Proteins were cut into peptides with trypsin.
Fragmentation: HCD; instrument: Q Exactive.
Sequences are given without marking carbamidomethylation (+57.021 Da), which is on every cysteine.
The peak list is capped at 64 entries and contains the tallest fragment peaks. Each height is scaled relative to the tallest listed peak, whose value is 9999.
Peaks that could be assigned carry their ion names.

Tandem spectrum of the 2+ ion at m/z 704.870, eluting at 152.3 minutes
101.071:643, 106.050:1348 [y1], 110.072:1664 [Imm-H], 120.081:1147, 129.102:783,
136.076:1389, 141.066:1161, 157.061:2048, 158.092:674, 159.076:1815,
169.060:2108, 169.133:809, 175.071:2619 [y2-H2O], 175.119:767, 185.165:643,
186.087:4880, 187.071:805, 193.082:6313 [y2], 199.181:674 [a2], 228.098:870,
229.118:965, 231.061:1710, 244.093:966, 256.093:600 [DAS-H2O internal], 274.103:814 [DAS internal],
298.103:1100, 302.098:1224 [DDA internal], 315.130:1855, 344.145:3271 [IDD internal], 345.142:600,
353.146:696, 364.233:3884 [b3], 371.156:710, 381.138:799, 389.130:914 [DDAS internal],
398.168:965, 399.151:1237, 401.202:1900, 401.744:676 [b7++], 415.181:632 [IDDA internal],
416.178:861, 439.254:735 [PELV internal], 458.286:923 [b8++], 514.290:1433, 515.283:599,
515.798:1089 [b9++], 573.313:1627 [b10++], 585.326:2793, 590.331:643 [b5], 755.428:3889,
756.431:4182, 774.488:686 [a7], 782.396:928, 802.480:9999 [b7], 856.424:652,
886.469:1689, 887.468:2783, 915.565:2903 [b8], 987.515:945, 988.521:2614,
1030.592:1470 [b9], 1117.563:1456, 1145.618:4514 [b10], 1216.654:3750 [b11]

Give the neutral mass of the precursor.
1407.725 Da, where the mass equals 2 times (m/z − 1.00728).

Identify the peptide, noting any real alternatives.
#1 LLHPELVIDDASS (confidence 99%)

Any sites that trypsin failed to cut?
No.

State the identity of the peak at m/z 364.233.
The peak at m/z 364.233 is assigned to b3, which represents the first 3 residues (LLH), charge 1+.